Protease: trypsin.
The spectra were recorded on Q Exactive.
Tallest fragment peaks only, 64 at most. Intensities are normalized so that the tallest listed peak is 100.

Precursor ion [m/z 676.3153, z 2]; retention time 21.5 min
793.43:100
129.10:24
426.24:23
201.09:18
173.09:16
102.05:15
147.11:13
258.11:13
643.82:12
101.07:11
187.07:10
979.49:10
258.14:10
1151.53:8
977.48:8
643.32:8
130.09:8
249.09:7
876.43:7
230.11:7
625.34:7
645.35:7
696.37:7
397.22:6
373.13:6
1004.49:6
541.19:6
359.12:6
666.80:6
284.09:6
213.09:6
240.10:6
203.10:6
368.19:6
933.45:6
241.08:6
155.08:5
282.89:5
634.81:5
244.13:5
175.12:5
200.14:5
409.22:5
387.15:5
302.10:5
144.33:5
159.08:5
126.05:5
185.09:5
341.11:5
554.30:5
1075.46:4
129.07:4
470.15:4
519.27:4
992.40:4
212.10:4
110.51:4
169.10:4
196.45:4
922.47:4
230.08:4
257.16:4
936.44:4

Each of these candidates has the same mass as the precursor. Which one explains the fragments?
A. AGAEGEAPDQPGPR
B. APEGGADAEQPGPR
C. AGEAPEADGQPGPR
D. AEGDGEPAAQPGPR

Select D (AEGDGEPAAQPGPR).

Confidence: 99%
Identified fragments: {"101.07": "immonium Q", "102.05": "immonium E", "155.08": "int(PG)", "159.08": "int(EG-28)", "169.10": "int(PA)", "173.09": "a(2)", "175.12": "y(1)", "187.07": "int(EG)", "201.09": "b(2)", "230.08": "int(GDG)", "230.11": "a(3)", "240.10": "b(3)-18", "258.11": "b(3)", "284.09": "int(EGD-18)", "302.10": "int(EGD)", "359.12": "int(EGDG)", "368.19": "int(PAAQ)", "373.13": "b(4)", "397.22": "y(8)^2", "409.22": "y(4)-17", "426.24": "y(4)", "541.19": "b(6)-18", "554.30": "y(5)", "625.34": "y(6)", "696.37": "y(7)", "793.43": "y(8)", "922.47": "y(9)", "979.49": "y(10)", "1151.53": "y(12)"}